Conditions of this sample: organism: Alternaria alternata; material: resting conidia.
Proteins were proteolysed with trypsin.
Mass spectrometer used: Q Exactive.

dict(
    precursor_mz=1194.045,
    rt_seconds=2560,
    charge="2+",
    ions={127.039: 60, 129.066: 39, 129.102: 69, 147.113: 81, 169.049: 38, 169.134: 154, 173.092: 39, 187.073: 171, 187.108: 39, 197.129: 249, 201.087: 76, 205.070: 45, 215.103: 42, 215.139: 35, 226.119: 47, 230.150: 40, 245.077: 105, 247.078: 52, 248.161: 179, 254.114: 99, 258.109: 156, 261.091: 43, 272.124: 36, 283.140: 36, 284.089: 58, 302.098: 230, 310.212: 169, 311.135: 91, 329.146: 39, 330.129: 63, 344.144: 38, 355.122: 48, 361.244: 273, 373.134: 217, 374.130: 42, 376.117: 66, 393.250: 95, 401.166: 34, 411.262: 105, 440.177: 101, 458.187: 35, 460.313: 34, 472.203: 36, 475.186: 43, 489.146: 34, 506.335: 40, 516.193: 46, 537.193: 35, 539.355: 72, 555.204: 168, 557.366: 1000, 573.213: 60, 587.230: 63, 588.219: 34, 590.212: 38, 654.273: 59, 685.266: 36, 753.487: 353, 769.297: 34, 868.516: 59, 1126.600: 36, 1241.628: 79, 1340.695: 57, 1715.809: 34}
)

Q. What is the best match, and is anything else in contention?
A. EAAGEDVDMEVDEEDPVPVLTK
How sure: high

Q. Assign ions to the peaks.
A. y1 = 147.11 | y2 = 248.16 | y3 = 361.24 | y4 = 460.31 | y5 = 557.37 | y7 = 753.49 | y8 = 868.52 | y10 = 1126.60 | y11 = 1241.63 | y12 = 1340.70 | y15 = 1715.81 | b2 = 201.09 | b3 = 272.12 | b4 = 329.15 | b5 = 458.19 | b6 = 573.21 | y1-H2O = 129.10 | y2-H2O = 230.15 | y5-H2O = 539.36 | b3-H2O = 254.11 | b4-H2O = 311.14 | b5-H2O = 440.18 | b6-H2O = 555.20 | b7-H2O = 654.27 | b8-H2O = 769.30 | a2 = 173.09 | AG internal = 129.07 | PV-CO internal = 169.13 | GE internal = 187.07 | DV-CO internal = 187.11 | PV internal = 197.13 | DV internal = 215.10 | LT internal = 215.14 | ED internal = 245.08 | AGE internal = 258.11 | ME internal = 261.09 | GED-H2O internal = 284.09 | GED internal = 302.10 | PVL internal = 310.21 | DVD internal = 330.13 | EDV internal = 344.14 | AGED internal = 373.13 | DME internal = 376.12 | PVPV internal = 393.25 | GEDV internal = 401.17 | PVLT internal = 411.26 | VDME internal = 475.19 | DEED internal = 489.15 | PVPVL internal = 506.34

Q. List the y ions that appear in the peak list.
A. y1, y2, y3, y4, y5, y7, y8, y10, y11, y12 and y15.

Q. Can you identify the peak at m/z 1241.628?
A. The signal at m/z 1241.628 corresponds to y11, namely the last 11 residues (DEEDPVPVLTK), charge 1+.

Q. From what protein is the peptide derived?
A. AAA ATPase (AA0117_g7251, A0A177DV76, Alternaria alternata), residues 732 to 753.